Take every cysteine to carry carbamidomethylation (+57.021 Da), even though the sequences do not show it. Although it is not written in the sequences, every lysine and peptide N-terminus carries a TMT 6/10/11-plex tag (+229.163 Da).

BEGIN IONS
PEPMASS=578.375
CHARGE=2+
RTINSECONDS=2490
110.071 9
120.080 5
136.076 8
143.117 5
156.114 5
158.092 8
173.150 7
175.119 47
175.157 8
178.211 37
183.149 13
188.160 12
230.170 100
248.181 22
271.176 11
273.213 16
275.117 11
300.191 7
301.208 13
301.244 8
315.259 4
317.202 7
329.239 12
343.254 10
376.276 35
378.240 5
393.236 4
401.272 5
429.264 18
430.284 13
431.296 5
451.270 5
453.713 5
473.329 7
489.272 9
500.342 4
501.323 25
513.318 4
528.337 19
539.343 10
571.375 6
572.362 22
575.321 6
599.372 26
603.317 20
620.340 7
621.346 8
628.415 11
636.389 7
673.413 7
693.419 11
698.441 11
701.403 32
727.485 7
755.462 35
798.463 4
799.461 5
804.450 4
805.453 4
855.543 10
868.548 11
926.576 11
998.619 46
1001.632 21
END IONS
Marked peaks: y1-NH3+ at 158.092, y1+ at 175.119, tag ion at 230.170, y2-NH3+ at 271.176, a1+ at 273.213, b1+ at 301.208, a2+ at 401.272, b2+ at 429.264, a3+ at 500.342, b3+ at 528.337, a4+ at 571.375, b4+ at 599.372, y6+ at 628.415, b5+ at 698.441, y7+ at 727.485, b6+ at 755.462, y8+ at 855.543, b7+ at 868.548
Leading candidate: AQVAVGILR [99%]
Mods: only the fixed ones
Calculated mass: 1154.7338 Da
Cleavages seen: 8 of 8
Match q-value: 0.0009
Source protein: Glycogen debranching enzyme (Agl, F8VPN4)
Taxon: Mus musculus
Peptide ends: one end was not made by the enzyme
Residues whose order the peaks leave open: none

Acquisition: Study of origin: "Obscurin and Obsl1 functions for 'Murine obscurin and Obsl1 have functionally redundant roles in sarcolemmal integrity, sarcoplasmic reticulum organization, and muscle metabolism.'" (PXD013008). This sample is of Mus musculus origin. The sample: run type: fraction series; material: soleus muscle. Digestion of the proteins employed trypsin. Mass spectrometer: LTQ Orbitrap Elite. Fragmentation method: HCD.